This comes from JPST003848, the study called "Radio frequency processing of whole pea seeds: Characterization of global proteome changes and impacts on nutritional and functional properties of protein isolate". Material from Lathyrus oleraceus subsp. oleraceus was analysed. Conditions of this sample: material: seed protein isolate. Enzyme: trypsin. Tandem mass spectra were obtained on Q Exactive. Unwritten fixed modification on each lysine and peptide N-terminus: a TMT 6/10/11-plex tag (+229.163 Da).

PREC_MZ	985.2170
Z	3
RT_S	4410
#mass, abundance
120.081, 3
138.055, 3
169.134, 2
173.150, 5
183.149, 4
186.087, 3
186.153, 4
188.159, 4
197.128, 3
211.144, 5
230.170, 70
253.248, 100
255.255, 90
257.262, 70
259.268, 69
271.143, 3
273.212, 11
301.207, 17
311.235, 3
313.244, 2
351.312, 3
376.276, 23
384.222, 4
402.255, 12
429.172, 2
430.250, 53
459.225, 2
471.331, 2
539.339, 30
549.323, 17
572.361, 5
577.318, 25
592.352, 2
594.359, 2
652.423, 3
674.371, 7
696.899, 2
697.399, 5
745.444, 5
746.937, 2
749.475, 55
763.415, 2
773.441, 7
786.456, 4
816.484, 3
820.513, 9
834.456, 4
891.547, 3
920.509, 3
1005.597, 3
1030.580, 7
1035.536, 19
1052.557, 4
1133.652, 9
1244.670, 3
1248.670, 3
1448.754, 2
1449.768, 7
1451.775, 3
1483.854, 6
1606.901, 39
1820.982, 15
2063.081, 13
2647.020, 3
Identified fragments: [(376.276, "y1"), (539.339, "y2"), (652.423, "y3"), (749.475, "y4"), (820.513, "y5"), (891.547, "y6"), (1005.597, "y7"), (1133.652, "y9"), (1248.670, "y10"), (301.207, "b1"), (430.250, "b2"), (577.318, "b3"), (674.371, "b4"), (773.441, "b5"), (920.509, "b6"), (1035.536, "b7"), (696.899, "b8(2+)"), (1606.901, "b10"), (1820.982, "b12"), (2063.081, "b15"), (273.212, "a1"), (402.255, "a2"), (549.323, "a3"), (745.444, "a5"), (169.134, "int PV-CO"), (183.149, "int PI-CO"), (186.087, "int AN"), (197.128, "int PV"), (211.144, "int PI"), (459.225, "int PVFD"), (572.361, "int DKV"), (816.484, "int PVFDK"), (120.081, "immonium F"), (230.170, "tag ion")]
Top candidate: AEFPVFDKVDVN[+0.9840]GANAAPIYK
Assignment confidence: firm, 99%
Other candidates: n/a
Modifications: deamidation on N12
Theoretical neutral mass: 2952.6205 Da
Matched intensity: 53%
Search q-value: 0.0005
Neutral mass: 2952.629 Da
Order not shown by the fragments: V9-D10, G13-A14